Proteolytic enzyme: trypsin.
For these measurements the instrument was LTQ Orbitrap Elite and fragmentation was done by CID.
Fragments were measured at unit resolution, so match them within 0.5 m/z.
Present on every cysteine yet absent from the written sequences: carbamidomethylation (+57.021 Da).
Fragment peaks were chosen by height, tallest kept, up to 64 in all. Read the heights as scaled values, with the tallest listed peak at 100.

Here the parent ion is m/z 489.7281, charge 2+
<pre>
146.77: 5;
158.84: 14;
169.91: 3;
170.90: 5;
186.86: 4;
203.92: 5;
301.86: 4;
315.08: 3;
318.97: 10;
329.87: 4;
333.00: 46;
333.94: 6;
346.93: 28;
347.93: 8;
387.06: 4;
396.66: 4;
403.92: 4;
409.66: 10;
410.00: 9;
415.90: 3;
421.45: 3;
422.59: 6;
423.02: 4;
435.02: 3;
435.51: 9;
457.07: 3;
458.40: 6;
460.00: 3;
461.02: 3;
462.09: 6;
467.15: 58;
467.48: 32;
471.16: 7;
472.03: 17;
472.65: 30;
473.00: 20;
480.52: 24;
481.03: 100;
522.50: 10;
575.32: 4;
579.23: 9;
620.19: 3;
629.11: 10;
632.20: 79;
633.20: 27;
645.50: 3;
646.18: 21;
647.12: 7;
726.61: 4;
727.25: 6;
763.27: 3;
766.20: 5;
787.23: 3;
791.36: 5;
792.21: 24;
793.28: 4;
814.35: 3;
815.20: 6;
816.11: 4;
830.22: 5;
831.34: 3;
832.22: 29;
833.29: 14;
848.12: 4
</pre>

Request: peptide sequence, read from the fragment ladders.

The precursor ion (m/z 489.7281, charge 2+) has a neutral mass of 977.442 Da.

y series, read from the C-terminus, starting from water plus a proton (19.018):
y2 333.00: +313.98 = a gap that fits K/Q + W (order open)
y3 462.09: +129.09 = E
y5 632.20: +170.11 = a gap that fits A + V, or G + L/I (order open)
y6 792.21: +160.01 = C(+57.02)
Delta mass, final y ion to intact peptide (MH+): 186.24 = W

From a start of one proton (1.007), the b ions read from the N-terminal end:
b2 346.93: +345.92 = a gap that fits C(+57.02) + W (order open)
b3 403.92: +56.99 = G
b5 646.18: +242.26 = a gap that fits E + L/I, or K/Q + N (order open)
b6 832.22: +186.04 = W
Step from the last b ion to MH+ less water: 128.22 = K/Q

Given the precursor mass, the b ion at 403.92 and the y ion at 462.09 break bonds that are 113.45 apart: L/I

Peptide: WCGLEWK | calculated mass: 977.443 Da. These steps cannot tell L from I or K from Q.

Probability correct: 0.99
Peak assignments:
| m/z | ion |
|---|---|
| 315.08 | y2-H2O |
| 318.97 | a2 |
| 333.00 | y2 |
| 346.93 | b2 |
| 403.92 | b3 |
| 462.09 | y3 |
| 481.03 | prec-H2O^2 |
| 632.20 | y5 |
| 633.20 | y5 M+1 |
| 646.18 | b5 |
| 647.12 | b5 M+1 |
| 792.21 | y6 |
| 793.28 | y6 M+1 |
| 832.22 | b6 |
| 833.29 | b6 M+1 |